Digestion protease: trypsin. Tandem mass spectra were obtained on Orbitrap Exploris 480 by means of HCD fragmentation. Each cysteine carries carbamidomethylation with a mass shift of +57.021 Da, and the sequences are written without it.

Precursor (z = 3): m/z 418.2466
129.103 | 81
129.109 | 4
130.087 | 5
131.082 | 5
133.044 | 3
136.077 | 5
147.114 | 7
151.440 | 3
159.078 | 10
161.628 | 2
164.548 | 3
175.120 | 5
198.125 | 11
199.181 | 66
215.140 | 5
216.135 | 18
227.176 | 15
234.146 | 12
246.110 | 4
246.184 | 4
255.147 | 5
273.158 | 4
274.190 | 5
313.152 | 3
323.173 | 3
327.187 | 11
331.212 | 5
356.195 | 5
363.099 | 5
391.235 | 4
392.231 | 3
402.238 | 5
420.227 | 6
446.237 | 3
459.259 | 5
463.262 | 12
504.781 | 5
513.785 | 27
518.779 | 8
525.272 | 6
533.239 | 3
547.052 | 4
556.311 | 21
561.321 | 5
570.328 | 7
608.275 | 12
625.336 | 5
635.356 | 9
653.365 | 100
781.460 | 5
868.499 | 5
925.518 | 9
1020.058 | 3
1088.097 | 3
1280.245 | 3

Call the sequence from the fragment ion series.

The neutral mass of the precursor (m/z 418.2466, 3+) is 1251.718 Da.

We read the y series from the C-terminus, starting from water plus a proton (19.018):
y1 147.114: +128.096 = K
y2 234.146: +87.032 = S
y4 402.238: +168.092 = possibly A + P (order not shown)
y5 459.259: +57.021 = G
y6 556.311: +97.052 = P
y7 653.365: +97.054 = P
y8 781.460: +128.095 = K
y9 868.499: +87.039 = S
y10 925.518: +57.019 = G
Taking the last y ion from MH+ leaves 327.21 = an unread stretch

These singly charged ions give only part of the sequence: [gap 327.21]GSKPPG[gap 168.092]SK.

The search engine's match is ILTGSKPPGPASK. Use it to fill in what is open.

- ILT: calculated 327.216, observed 327.21
- PA: calculated 168.090, observed 168.092
Calculated mass 1251.719 Da; observed 1251.718 Da.

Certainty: high, 99%
Fragment assignments: 653.365: y7, 129.103: y1-H2O, 199.181: a2, 513.785: y11²⁺, 556.311: y6, 216.135: y2-H2O, 227.176: b2, 463.262: y10²⁺, 234.146: y2, 327.187: y7²⁺, 159.078: internal TG, 925.518: y10, 635.356: y7-H2O, 570.328: y12²⁺, 147.114: y1, 420.227: internal PPGPA, 561.321: y12-H2O²⁺, 868.499: y9, 255.147: internal GSK-H2O, 459.259: y5, 130.087: y1-NH3, 402.238: y4, 781.460: y8, 131.082: internal TG-CO, 504.781: y11-H2O²⁺, 215.140: internal LT, 391.235: y8²⁺, 246.110: internal TGS, 273.158: internal GSK, 323.173: internal PGPA, 313.152: internal GPAS